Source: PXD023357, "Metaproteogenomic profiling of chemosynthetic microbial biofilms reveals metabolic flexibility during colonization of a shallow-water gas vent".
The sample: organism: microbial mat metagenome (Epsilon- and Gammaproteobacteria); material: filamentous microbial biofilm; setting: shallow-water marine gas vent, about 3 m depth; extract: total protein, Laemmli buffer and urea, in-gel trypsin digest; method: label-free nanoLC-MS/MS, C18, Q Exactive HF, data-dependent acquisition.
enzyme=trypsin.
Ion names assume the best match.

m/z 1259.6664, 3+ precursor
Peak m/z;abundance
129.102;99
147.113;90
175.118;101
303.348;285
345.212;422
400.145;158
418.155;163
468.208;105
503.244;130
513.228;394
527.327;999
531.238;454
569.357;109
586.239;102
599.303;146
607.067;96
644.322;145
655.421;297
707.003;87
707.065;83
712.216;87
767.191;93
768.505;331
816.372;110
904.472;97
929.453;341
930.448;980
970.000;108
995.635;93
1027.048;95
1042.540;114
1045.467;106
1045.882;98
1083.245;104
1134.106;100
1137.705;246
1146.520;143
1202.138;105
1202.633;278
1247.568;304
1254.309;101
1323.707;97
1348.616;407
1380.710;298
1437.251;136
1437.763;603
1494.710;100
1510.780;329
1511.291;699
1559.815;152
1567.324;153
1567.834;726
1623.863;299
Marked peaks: 175.118 [y1+ +R], 527.327 [y5+], 655.421 [y6+ +K], 768.505 [y7+ +L], 995.635 [y9+ +NI], 1137.705 [y11+ +AA], 569.357 [y11++], 970.000 [y21++], 1202.138 [y25++], 1380.710 [y28++ +DEI], 1437.251 [y29++ +I], 1510.780 [y30++ +F], 1567.324 [y31++ +L], 1623.863 [y32++ +I], 418.155 [b4+], 531.238 [b5+ +I], 644.322 [b6+ +I], 904.472 [b8+ +LF], 400.145 [b4-H2O+], 513.228 [b5-H2O+], 503.244 [a5+], 1202.633 [y25++ iso1], 1511.291 [y30++ iso1]
Likeliest peptide: ESSNIILFIDEIHTIIGAGGSEGGNDAANILKPALAR
P(correct): 90%
PTMs: none
Formula: C165H270N46O55
Matched intensity: 49%
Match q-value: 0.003
Measured neutral mass: 3775.977 Da
Order taken from the database: E1-N4, D10-I12, H13-I16, G17-D26, N29-I30, P33-A36